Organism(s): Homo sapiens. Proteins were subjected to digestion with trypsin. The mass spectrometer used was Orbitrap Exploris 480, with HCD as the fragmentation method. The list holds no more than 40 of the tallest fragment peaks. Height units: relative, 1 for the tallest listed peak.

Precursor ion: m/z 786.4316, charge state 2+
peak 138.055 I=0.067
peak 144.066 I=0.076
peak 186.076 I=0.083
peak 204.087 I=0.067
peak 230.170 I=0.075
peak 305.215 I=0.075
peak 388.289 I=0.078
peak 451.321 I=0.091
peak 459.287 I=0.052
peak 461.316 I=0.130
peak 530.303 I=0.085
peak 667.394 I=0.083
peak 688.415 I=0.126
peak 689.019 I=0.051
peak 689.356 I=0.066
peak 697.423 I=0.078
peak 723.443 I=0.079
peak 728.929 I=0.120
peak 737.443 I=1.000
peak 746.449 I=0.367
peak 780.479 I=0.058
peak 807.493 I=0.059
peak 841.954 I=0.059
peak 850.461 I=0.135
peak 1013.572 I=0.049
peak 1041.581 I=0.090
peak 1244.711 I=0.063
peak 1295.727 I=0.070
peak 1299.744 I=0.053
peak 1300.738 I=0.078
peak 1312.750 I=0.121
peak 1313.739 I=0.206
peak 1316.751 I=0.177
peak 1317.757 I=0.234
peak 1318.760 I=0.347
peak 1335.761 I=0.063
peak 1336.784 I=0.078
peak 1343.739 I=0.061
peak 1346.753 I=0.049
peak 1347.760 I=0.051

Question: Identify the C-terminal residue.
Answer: Lysine, i.e. K.

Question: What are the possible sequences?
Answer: (tmtpro)-RHS(ph)LENK(tmtpro)
Posterior probability: 98%

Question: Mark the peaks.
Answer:
305.215 intact tag
451.321 y1+
461.316 b1+
667.394 b3-H3PO4+
737.443 prec-H3PO4++
780.479 b4-H3PO4+
807.493 y4+
1013.572 y6-H3PO4+

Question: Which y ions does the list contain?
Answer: y1 and y4.